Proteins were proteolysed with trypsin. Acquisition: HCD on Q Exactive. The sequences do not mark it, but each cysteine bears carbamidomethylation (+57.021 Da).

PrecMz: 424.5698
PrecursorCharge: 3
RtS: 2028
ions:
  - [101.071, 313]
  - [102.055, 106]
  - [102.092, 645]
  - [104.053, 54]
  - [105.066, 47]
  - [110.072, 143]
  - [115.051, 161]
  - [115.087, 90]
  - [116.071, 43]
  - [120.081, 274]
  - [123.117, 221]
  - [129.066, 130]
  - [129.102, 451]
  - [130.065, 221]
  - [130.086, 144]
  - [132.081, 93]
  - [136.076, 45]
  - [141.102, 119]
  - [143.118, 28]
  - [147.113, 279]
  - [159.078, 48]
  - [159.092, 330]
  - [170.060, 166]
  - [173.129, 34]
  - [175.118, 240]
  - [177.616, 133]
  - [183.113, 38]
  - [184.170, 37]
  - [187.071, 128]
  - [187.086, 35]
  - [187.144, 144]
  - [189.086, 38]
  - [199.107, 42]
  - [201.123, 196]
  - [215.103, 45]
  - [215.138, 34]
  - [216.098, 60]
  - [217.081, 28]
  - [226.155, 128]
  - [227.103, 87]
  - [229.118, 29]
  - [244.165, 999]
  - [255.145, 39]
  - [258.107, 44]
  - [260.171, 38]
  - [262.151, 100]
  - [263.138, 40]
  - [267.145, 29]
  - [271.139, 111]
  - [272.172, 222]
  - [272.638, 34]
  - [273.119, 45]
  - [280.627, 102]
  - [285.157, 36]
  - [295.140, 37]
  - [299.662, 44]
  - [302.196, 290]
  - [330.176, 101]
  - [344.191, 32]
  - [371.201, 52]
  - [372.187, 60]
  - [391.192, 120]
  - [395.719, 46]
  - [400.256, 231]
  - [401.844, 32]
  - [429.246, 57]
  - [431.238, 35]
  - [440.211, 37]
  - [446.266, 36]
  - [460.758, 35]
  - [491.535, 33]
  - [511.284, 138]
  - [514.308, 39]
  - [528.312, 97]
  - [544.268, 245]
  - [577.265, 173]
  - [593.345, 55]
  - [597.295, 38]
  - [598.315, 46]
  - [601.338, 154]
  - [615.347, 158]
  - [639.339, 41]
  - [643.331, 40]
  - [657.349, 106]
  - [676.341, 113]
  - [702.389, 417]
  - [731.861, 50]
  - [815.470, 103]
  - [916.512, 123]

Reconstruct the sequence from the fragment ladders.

In neutral form, the 3+ precursor at m/z 424.5698 has a mass of 1270.688 Da.

y series, read from the C-terminus, starting from water plus a proton (19.018):
y1 147.113: +128.095 = K
y2 244.165: +97.052 = P
y 400.256: +156.091 = a mass that would fit R, or G + V
y 528.312: +128.056 = Q
y 615.347: +87.035 = S
The whole peptide (MH+) lies 656.35 above the last y ion, matching a gap (residues unknown)

b ions in order from the N-terminus, measured from a proton (1.007):
b 330.176: +329.169 = a gap (residues unknown)
b 429.246: +99.070 = V
b 544.268: +115.022 = D
b 657.349: +113.081 = L/I

From these steps alone: <gap 329.169>VDLSQ<gap 156.091>PK. I and L are not distinguished.

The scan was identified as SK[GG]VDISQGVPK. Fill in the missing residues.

SK[GG] weighs 329.170, for the gap of 329.169.
GV weighs 156.090, for the gap of 156.091.
Peptide mass: 1270.688 Da (calculated).

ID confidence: firm
Interpreted peaks: 101.071 immonium Q, 129.102 y1-H2O, 130.086 y1-NH3, 147.113 y1, 226.155 y2-H2O, 244.165 y2, 272.638 b4 2+, 273.119 int SQG, 285.157 int QGV, 299.662 y6-NH3 2+, 330.176 b2, 372.187 int SQGV, 400.256 y4, 429.246 b3, 511.284 y5-NH3, 528.312 y5, 544.268 b4, 598.315 y6-NH3, 615.347 y6, 639.339 b5-H2O, 657.349 b5